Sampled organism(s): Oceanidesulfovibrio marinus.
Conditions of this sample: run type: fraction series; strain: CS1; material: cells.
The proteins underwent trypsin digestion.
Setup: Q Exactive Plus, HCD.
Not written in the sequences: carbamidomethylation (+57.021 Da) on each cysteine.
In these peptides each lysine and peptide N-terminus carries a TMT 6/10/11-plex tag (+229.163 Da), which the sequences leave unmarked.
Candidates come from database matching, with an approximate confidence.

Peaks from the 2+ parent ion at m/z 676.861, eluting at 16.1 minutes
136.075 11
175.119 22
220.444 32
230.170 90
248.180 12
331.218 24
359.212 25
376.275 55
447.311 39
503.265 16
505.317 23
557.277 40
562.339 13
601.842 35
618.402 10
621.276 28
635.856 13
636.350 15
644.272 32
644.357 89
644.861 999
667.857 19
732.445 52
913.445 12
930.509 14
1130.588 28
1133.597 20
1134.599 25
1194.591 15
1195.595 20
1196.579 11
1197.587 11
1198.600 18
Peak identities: 376.275 -> y1; 505.317 -> y2; 618.402 -> y3; 732.445 -> y4; 359.212 -> b1; 621.276 -> b3; 930.509 -> y6-CH4SO; 557.277 -> b3-CH4SO; 913.445 -> b6-CH4SO; 331.218 -> a1; 644.861 -> parent-CH4SO 2+; 667.857 -> parent-H2O 2+; 230.170 -> tag ion
Top candidate: EM(ox)DNIEK
Chance of being right: 0.90
Calculated mass: 1351.7059 Da; Intensity explained: 74%; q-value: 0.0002; Residues the ladder does not order: M2-D3